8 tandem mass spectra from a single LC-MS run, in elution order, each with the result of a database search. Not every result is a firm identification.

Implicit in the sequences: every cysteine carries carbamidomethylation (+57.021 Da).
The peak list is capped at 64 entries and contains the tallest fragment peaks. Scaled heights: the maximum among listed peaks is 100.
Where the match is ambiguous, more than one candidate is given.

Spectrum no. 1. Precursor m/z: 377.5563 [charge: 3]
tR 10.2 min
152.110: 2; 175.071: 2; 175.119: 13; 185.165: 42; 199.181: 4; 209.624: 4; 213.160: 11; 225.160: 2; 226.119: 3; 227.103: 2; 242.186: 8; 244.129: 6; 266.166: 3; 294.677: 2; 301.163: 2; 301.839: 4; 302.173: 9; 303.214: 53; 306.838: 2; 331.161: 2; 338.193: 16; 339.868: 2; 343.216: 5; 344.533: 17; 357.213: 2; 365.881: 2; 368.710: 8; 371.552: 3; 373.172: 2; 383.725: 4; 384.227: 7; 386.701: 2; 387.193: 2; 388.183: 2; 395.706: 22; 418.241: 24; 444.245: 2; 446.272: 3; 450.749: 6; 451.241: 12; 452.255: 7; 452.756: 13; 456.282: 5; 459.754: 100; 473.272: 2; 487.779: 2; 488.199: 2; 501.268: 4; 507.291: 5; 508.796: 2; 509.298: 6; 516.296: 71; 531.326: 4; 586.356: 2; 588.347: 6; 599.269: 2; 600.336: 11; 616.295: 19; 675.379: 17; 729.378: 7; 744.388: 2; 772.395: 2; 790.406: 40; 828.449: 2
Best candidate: VLKDSGIDKR (0.99)
Labelled peaks:
152.110: 2 [y2 2+]; 175.071: 2 [?]; 175.119: 13 [y1]; 185.165: 42 [a2]; 199.181: 4 [?]; 209.624: 4 [y3 2+]; 213.160: 11 [b2]; 225.160: 2 [?]; 226.119: 3 [?]; 227.103: 2 [?]; 242.186: 8 [int(LK)]; 244.129: 6 [int(KD)]; 266.166: 3 [y4 2+]; 294.677: 2 [y5 2+]; 301.163: 2 [?]; 301.839: 4 [?]; 302.173: 9 [?]; 303.214: 53 [y2]; 306.838: 2 [y8 3+]; 331.161: 2 [int(KDS)]; 338.193: 16 [y6 2+]; 339.868: 2 [?]; 343.216: 5 [?]; 344.533: 17 [y9 3+]; 357.213: 2 [b7 2+]; 365.881: 2 [?]; 368.710: 8 [?]; 371.552: 3 [parent-H2O 3+]; 373.172: 2 [int(DSGI)]; 383.725: 4 [?]; 384.227: 7 [?]; 386.701: 2 [y7-H2O 2+]; 387.193: 2 [y7-NH3 2+]; 388.183: 2 [int(KDSG)]; 395.706: 22 [y7 2+]; 418.241: 24 [y3]; 444.245: 2 [int(LKDS)]; 446.272: 3 [?]; 450.749: 6 [y8-H2O 2+]; 451.241: 12 [y8-NH3 2+]; 452.255: 7 [?]; 452.756: 13 [?]; 456.282: 5 [b4]; 459.754: 100 [y8 2+]; 473.272: 2 [?]; 487.779: 2 [?]; 488.199: 2 [?]; 501.268: 4 [?]; 507.291: 5 [y9-H2O 2+]; 508.796: 2 [?]; 509.298: 6 [?]; 516.296: 71 [y9 2+]; 531.326: 4 [y4]; 586.356: 2 [?]; 588.347: 6 [y5]; 599.269: 2 [?]; 600.336: 11 [b6]; 616.295: 19 [?]; 675.379: 17 [y6]; 729.378: 7 [?]; 744.388: 2 [?]; 772.395: 2 [y7-H2O]; 790.406: 40 [y7]; 828.449: 2 [b8]

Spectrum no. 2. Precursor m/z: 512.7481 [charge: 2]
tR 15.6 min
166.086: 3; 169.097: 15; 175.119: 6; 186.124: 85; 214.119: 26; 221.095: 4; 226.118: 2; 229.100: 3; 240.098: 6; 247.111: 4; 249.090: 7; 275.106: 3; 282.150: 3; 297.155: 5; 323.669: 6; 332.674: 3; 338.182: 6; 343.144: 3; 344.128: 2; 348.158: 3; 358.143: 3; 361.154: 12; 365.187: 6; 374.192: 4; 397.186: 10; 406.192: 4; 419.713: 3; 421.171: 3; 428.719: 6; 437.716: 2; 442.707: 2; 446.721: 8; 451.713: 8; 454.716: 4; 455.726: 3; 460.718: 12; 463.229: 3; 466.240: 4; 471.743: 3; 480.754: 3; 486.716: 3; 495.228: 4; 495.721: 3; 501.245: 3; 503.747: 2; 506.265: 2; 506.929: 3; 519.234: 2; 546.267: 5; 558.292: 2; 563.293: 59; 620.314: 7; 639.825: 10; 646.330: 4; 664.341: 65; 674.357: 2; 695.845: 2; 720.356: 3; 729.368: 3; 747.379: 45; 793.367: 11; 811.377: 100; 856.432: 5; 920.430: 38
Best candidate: NVM(ox)TPQYR (0.99)
Labelled peaks:
166.086: 3 [?]; 169.097: 15 [?]; 175.119: 6 [y1]; 186.124: 85 [a2]; 214.119: 26 [b2]; 221.095: 4 [int(M(ox)T-CO)]; 226.118: 2 [int(PQ)]; 229.100: 3 [?]; 240.098: 6 [?]; 247.111: 4 [int(VM(ox))]; 249.090: 7 [int(M(ox)T)]; 275.106: 3 [?]; 282.150: 3 [y4 2+]; 297.155: 5 [b3-CH4SO]; 323.669: 6 [y5-H2O 2+]; 332.674: 3 [y5 2+]; 338.182: 6 [y2]; 343.144: 3 [b3-H2O]; 344.128: 2 [b3-NH3]; 348.158: 3 [int(VM(ox)T)]; 358.143: 3 [?]; 361.154: 12 [b3]; 365.187: 6 [?]; 374.192: 4 [y6-CH4SO 2+]; 397.186: 10 [y6-H2O 2+]; 406.192: 4 [y6 2+]; 419.713: 3 [?]; 421.171: 3 [?]; 428.719: 6 [?]; 437.716: 2 [?]; 442.707: 2 [?]; 446.721: 8 [y7-H2O 2+]; 451.713: 8 [?]; 454.716: 4 [?]; 455.726: 3 [y7 2+]; 460.718: 12 [?]; 463.229: 3 [?]; 466.240: 4 [y3]; 471.743: 3 [?]; 480.754: 3 [?]; 486.716: 3 [?]; 495.228: 4 [?]; 495.721: 3 [?]; 501.245: 3 [?]; 503.747: 2 [parent-H2O 2+]; 506.265: 2 [?]; 506.929: 3 [?]; 519.234: 2 [?]; 546.267: 5 [y4-NH3]; 558.292: 2 [?]; 563.293: 59 [y4]; 620.314: 7 [?]; 639.825: 10 [?]; 646.330: 4 [y5-H2O]; 664.341: 65 [y5]; 674.357: 2 [?]; 695.845: 2 [?]; 720.356: 3 [?]; 729.368: 3 [?]; 747.379: 45 [y6-CH4SO]; 793.367: 11 [y6-H2O]; 811.377: 100 [y6]; 856.432: 5 [?]; 920.430: 38 [?]

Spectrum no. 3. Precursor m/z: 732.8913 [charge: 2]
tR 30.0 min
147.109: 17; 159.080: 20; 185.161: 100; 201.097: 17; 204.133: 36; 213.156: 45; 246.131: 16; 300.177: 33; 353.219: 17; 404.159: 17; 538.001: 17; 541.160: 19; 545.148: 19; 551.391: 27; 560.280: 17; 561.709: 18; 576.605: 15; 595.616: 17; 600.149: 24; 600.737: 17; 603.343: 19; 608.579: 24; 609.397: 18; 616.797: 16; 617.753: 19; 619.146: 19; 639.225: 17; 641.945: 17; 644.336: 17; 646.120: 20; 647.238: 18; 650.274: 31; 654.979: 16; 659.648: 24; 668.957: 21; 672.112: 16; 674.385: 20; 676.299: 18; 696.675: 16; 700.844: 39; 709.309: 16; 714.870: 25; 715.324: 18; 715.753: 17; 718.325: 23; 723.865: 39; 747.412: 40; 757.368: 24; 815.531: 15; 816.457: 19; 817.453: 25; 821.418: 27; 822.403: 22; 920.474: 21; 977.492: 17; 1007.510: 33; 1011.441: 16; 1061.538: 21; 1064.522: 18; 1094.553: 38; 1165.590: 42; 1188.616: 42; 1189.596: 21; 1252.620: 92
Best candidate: LVSASSVM(ox)TQQLGK (0.99)
Labelled peaks:
147.109: 17 [?]; 159.080: 20 [?]; 185.161: 100 [?]; 201.097: 17 [?]; 204.133: 36 [y2]; 213.156: 45 [b2]; 246.131: 16 [?]; 300.177: 33 [?]; 353.219: 17 [b4-H2O]; 404.159: 17 [?]; 538.001: 17 [?]; 541.160: 19 [?]; 545.148: 19 [?]; 551.391: 27 [?]; 560.280: 17 [?]; 561.709: 18 [?]; 576.605: 15 [?]; 595.616: 17 [?]; 600.149: 24 [?]; 600.737: 17 [?]; 603.343: 19 [?]; 608.579: 24 [?]; 609.397: 18 [?]; 616.797: 16 [?]; 617.753: 19 [?]; 619.146: 19 [?]; 639.225: 17 [?]; 641.945: 17 [?]; 644.336: 17 [?]; 646.120: 20 [?]; 647.238: 18 [?]; 650.274: 31 [?]; 654.979: 16 [?]; 659.648: 24 [?]; 668.957: 21 [?]; 672.112: 16 [?]; 674.385: 20 [y6]; 676.299: 18 [?]; 696.675: 16 [?]; 700.844: 39 [?]; 709.309: 16 [?]; 714.870: 25 [?]; 715.324: 18 [?]; 715.753: 17 [?]; 718.325: 23 [?]; 723.865: 39 [?]; 747.412: 40 [?]; 757.368: 24 [?]; 815.531: 15 [?]; 816.457: 19 [?]; 817.453: 25 [?]; 821.418: 27 [y7]; 822.403: 22 [?]; 920.474: 21 [y8]; 977.492: 17 [?]; 1007.510: 33 [y9]; 1011.441: 16 [?]; 1061.538: 21 [?]; 1064.522: 18 [?]; 1094.553: 38 [y10]; 1165.590: 42 [y11]; 1188.616: 42 [y12-CH4SO]; 1189.596: 21 [?]; 1252.620: 92 [y12]

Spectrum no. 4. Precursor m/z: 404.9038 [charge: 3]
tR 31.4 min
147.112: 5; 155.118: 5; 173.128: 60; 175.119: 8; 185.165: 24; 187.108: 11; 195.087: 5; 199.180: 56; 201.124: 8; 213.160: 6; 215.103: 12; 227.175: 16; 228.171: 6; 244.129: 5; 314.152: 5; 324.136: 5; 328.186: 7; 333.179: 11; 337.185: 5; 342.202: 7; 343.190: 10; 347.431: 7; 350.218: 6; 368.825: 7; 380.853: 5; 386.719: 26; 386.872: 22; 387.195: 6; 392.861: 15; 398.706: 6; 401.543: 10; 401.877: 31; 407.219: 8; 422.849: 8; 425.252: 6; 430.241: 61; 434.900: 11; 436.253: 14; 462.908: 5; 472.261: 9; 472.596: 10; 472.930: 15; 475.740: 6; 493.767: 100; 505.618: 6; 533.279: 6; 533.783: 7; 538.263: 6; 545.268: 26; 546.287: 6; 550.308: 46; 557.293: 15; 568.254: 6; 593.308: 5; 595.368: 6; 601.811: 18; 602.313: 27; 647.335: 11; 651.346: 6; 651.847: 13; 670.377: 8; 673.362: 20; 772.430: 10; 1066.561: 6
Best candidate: LLDVVKDPASR (0.99)
Labelled peaks:
147.112: 5 [?]; 155.118: 5 [?]; 173.128: 60 [?]; 175.119: 8 [y1]; 185.165: 24 [?]; 187.108: 11 [int(DV-CO)]; 195.087: 5 [?]; 199.180: 56 [a2]; 201.124: 8 [?]; 213.160: 6 [?]; 215.103: 12 [int(DV)]; 227.175: 16 [b2]; 228.171: 6 [int(VK)]; 244.129: 5 [int(KD)]; 314.152: 5 [?]; 324.136: 5 [?]; 328.186: 7 [int(LDV)]; 333.179: 11 [?]; 337.185: 5 [y6 2+]; 342.202: 7 [b3]; 343.190: 10 [?]; 347.431: 7 [?]; 350.218: 6 [?]; 368.825: 7 [?]; 380.853: 5 [?]; 386.719: 26 [y7 2+]; 386.872: 22 [?]; 387.195: 6 [?]; 392.861: 15 [?]; 398.706: 6 [?]; 401.543: 10 [?]; 401.877: 31 [?]; 407.219: 8 [?]; 422.849: 8 [?]; 425.252: 6 [?]; 430.241: 61 [y4]; 434.900: 11 [?]; 436.253: 14 [y8 2+]; 462.908: 5 [?]; 472.261: 9 [?]; 472.596: 10 [?]; 472.930: 15 [?]; 475.740: 6 [?]; 493.767: 100 [y9 2+]; 505.618: 6 [?]; 533.279: 6 [?]; 533.783: 7 [?]; 538.263: 6 [?]; 545.268: 26 [y5]; 546.287: 6 [?]; 550.308: 46 [y10 2+]; 557.293: 15 [?]; 568.254: 6 [?]; 593.308: 5 [?]; 595.368: 6 [?]; 601.811: 18 [?]; 602.313: 27 [?]; 647.335: 11 [?]; 651.346: 6 [?]; 651.847: 13 [?]; 670.377: 8 [?]; 673.362: 20 [y6]; 772.430: 10 [y7]; 1066.561: 6 [?]

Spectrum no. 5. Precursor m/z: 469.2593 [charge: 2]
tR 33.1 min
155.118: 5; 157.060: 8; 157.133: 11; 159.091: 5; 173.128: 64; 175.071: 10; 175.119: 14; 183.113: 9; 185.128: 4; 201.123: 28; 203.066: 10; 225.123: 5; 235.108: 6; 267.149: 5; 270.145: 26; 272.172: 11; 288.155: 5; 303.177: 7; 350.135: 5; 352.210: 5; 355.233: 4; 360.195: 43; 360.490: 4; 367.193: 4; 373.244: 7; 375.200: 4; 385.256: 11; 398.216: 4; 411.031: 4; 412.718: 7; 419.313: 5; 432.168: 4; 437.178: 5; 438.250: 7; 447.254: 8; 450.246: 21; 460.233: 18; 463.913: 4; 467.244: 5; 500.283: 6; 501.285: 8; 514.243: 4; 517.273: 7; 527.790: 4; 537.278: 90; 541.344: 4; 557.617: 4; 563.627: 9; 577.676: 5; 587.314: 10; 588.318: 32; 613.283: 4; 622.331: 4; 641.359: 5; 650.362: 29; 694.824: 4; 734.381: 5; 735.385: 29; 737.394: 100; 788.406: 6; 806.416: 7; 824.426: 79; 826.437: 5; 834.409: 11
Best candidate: LSSISFGAR (0.99)
Labelled peaks:
155.118: 5 [?]; 157.060: 8 [int(SS-H2O)]; 157.133: 11 [?]; 159.091: 5 [?]; 173.128: 64 [a2]; 175.071: 10 [int(SS)]; 175.119: 14 [y1]; 183.113: 9 [b2-H2O]; 185.128: 4 [?]; 201.123: 28 [b2]; 203.066: 10 [?]; 225.123: 5 [?]; 235.108: 6 [int(SF)]; 267.149: 5 [?]; 270.145: 26 [b3-H2O]; 272.172: 11 [?]; 288.155: 5 [b3]; 303.177: 7 [y3]; 350.135: 5 [?]; 352.210: 5 [?]; 355.233: 4 [?]; 360.195: 43 [y7-H2O 2+]; 360.490: 4 [?]; 367.193: 4 [?]; 373.244: 7 [?]; 375.200: 4 [?]; 385.256: 11 [?]; 398.216: 4 [?]; 411.031: 4 [?]; 412.718: 7 [y8 2+]; 419.313: 5 [?]; 432.168: 4 [?]; 437.178: 5 [?]; 438.250: 7 [?]; 447.254: 8 [?]; 450.246: 21 [y4]; 460.233: 18 [?]; 463.913: 4 [?]; 467.244: 5 [?]; 500.283: 6 [?]; 501.285: 8 [?]; 514.243: 4 [?]; 517.273: 7 [?]; 527.790: 4 [?]; 537.278: 90 [y5]; 541.344: 4 [?]; 557.617: 4 [?]; 563.627: 9 [?]; 577.676: 5 [?]; 587.314: 10 [?]; 588.318: 32 [?]; 613.283: 4 [?]; 622.331: 4 [?]; 641.359: 5 [?]; 650.362: 29 [y6]; 694.824: 4 [?]; 734.381: 5 [?]; 735.385: 29 [?]; 737.394: 100 [y7]; 788.406: 6 [?]; 806.416: 7 [y8-H2O]; 824.426: 79 [y8]; 826.437: 5 [?]; 834.409: 11 [?]
Apparently also in the isolation window: SDFSDLPR (2+, m/z 468.73): 203.066 is b2, 272.172 is y2, 350.135 is b3, 385.256 is y3, 500.283 is y4, 587.314 is y5, 734.381 is y6

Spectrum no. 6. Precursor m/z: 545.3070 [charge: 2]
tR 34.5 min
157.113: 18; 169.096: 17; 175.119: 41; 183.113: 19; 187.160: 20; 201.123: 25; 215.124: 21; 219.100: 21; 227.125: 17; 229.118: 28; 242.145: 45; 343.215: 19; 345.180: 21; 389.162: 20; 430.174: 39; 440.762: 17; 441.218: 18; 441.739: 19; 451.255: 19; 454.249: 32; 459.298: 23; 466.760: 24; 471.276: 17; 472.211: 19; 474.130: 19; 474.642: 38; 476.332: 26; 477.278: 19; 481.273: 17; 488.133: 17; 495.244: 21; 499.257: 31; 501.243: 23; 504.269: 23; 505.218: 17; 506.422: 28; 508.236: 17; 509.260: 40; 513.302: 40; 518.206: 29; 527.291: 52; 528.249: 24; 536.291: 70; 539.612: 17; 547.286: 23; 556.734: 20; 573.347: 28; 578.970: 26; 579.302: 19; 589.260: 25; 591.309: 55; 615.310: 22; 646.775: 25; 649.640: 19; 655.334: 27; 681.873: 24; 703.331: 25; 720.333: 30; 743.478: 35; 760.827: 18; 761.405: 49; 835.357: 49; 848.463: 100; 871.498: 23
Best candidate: LQSGIFTPAR (0.80)
Labelled peaks:
157.113: 18 [?]; 169.096: 17 [?]; 175.119: 41 [y1]; 183.113: 19 [?]; 187.160: 20 [?]; 201.123: 25 [?]; 215.124: 21 [?]; 219.100: 21 [?]; 227.125: 17 [?]; 229.118: 28 [?]; 242.145: 45 [b2]; 343.215: 19 [y3]; 345.180: 21 [?]; 389.162: 20 [?]; 430.174: 39 [?]; 440.762: 17 [?]; 441.218: 18 [?]; 441.739: 19 [?]; 451.255: 19 [?]; 454.249: 32 [?]; 459.298: 23 [?]; 466.760: 24 [?]; 471.276: 17 [?]; 472.211: 19 [?]; 474.130: 19 [?]; 474.642: 38 [?]; 476.332: 26 [?]; 477.278: 19 [?]; 481.273: 17 [b5-H2O]; 488.133: 17 [?]; 495.244: 21 [?]; 499.257: 31 [?]; 501.243: 23 [?]; 504.269: 23 [?]; 505.218: 17 [?]; 506.422: 28 [?]; 508.236: 17 [?]; 509.260: 40 [?]; 513.302: 40 [?]; 518.206: 29 [?]; 527.291: 52 [?]; 528.249: 24 [?]; 536.291: 70 [parent-H2O 2+]; 539.612: 17 [?]; 547.286: 23 [?]; 556.734: 20 [?]; 573.347: 28 [?]; 578.970: 26 [?]; 579.302: 19 [?]; 589.260: 25 [?]; 591.309: 55 [?]; 615.310: 22 [?]; 646.775: 25 [?]; 649.640: 19 [?]; 655.334: 27 [?]; 681.873: 24 [?]; 703.331: 25 [?]; 720.333: 30 [?]; 743.478: 35 [?]; 760.827: 18 [?]; 761.405: 49 [?]; 835.357: 49 [?]; 848.463: 100 [y8]; 871.498: 23 [?]

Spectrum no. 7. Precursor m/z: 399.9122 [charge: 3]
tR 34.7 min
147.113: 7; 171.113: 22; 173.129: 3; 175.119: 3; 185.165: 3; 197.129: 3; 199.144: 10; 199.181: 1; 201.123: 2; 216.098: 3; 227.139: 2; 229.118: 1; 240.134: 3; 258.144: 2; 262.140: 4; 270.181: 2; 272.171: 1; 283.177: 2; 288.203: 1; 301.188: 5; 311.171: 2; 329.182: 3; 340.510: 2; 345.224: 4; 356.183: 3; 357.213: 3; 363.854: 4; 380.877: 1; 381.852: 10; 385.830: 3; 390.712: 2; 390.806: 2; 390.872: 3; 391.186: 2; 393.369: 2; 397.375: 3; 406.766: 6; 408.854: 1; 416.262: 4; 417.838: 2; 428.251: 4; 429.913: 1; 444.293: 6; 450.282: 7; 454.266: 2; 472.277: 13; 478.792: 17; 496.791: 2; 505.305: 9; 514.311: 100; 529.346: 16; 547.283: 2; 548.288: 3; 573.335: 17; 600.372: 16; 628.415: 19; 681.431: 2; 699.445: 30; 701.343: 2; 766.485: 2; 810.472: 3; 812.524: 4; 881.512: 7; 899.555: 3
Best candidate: GLAGSLVKPLDK (0.99)
Labelled peaks:
147.113: 7 [y1]; 171.113: 22 [b2]; 173.129: 3 [int(SL-CO)]; 175.119: 3 [?]; 185.165: 3 [?]; 197.129: 3 [?]; 199.144: 10 [?]; 199.181: 1 [?]; 201.123: 2 [int(SL)]; 216.098: 3 [int(AGS)]; 227.139: 2 [?]; 229.118: 1 [int(LD)]; 240.134: 3 [int(GSL-H2O)]; 258.144: 2 [int(GSL)]; 262.140: 4 [y2]; 270.181: 2 [?]; 272.171: 1 [?]; 283.177: 2 [?]; 288.203: 1 [?]; 301.188: 5 [?]; 311.171: 2 [?]; 329.182: 3 [int(LAGS)]; 340.510: 2 [?]; 345.224: 4 [?]; 356.183: 3 [?]; 357.213: 3 [y3-H2O]; 363.854: 4 [?]; 380.877: 1 [?]; 381.852: 10 [?]; 385.830: 3 [?]; 390.712: 2 [?]; 390.806: 2 [?]; 390.872: 3 [?]; 391.186: 2 [?]; 393.369: 2 [?]; 397.375: 3 [?]; 406.766: 6 [y7 2+]; 408.854: 1 [?]; 416.262: 4 [?]; 417.838: 2 [?]; 428.251: 4 [?]; 429.913: 1 [?]; 444.293: 6 [?]; 450.282: 7 [y8 2+]; 454.266: 2 [y4-H2O]; 472.277: 13 [y4]; 478.792: 17 [y9 2+]; 496.791: 2 [?]; 505.305: 9 [y10-H2O 2+]; 514.311: 100 [y10 2+]; 529.346: 16 [?]; 547.283: 2 [?]; 548.288: 3 [?]; 573.335: 17 [?]; 600.372: 16 [y5]; 628.415: 19 [?]; 681.431: 2 [y6-H2O]; 699.445: 30 [y6]; 701.343: 2 [?]; 766.485: 2 [?]; 810.472: 3 [?]; 812.524: 4 [y7]; 881.512: 7 [?]; 899.555: 3 [y8]

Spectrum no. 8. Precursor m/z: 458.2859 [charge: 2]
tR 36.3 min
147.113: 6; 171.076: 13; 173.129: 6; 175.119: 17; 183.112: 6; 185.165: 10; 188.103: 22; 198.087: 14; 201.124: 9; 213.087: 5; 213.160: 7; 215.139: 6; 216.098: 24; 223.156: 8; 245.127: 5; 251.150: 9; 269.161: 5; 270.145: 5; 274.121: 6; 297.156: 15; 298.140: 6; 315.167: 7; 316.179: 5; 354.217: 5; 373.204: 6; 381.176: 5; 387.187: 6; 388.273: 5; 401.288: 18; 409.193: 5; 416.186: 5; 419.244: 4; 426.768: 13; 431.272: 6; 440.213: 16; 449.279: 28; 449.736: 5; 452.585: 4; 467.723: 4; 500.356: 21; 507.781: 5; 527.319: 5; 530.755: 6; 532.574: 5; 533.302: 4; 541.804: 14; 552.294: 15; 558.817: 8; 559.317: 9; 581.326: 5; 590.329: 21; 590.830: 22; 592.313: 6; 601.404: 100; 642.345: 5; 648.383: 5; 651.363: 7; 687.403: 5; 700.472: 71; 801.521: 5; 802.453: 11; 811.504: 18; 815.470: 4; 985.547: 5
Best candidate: NTVTVLLR (0.99)
Labelled peaks:
147.113: 6 [?]; 171.076: 13 [?]; 173.129: 6 [int(TV-CO)]; 175.119: 17 [y1]; 183.112: 6 [int(TV-H2O)]; 185.165: 10 [int(VL-CO)]; 188.103: 22 [a2]; 198.087: 14 [b2-H2O]; 201.124: 9 [int(TV)]; 213.087: 5 [?]; 213.160: 7 [int(VL)]; 215.139: 6 [?]; 216.098: 24 [b2]; 223.156: 8 [?]; 245.127: 5 [?]; 251.150: 9 [?]; 269.161: 5 [?]; 270.145: 5 [?]; 274.121: 6 [?]; 297.156: 15 [b3-H2O]; 298.140: 6 [b3-NH3]; 315.167: 7 [b3]; 316.179: 5 [?]; 354.217: 5 [?]; 373.204: 6 [?]; 381.176: 5 [?]; 387.187: 6 [?]; 388.273: 5 [?]; 401.288: 18 [y3]; 409.193: 5 [?]; 416.186: 5 [?]; 419.244: 4 [?]; 426.768: 13 [?]; 431.272: 6 [?]; 440.213: 16 [?]; 449.279: 28 [parent-H2O 2+]; 449.736: 5 [?]; 452.585: 4 [?]; 467.723: 4 [?]; 500.356: 21 [y4]; 507.781: 5 [?]; 527.319: 5 [?]; 530.755: 6 [?]; 532.574: 5 [?]; 533.302: 4 [?]; 541.804: 14 [?]; 552.294: 15 [?]; 558.817: 8 [?]; 559.317: 9 [?]; 581.326: 5 [?]; 590.329: 21 [?]; 590.830: 22 [?]; 592.313: 6 [?]; 601.404: 100 [y5]; 642.345: 5 [?]; 648.383: 5 [?]; 651.363: 7 [?]; 687.403: 5 [?]; 700.472: 71 [y6]; 801.521: 5 [y7]; 802.453: 11 [?]; 811.504: 18 [?]; 815.470: 4 [?]; 985.547: 5 [?]

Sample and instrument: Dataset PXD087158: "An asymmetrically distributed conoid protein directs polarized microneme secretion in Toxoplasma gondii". The sample is from Toxoplasma gondii ME49. Recorded for this sample: extract: streptavidin enrichment of biotinylated proteins, in-gel tryptic digest. Peptides were produced with trypsin as the protease.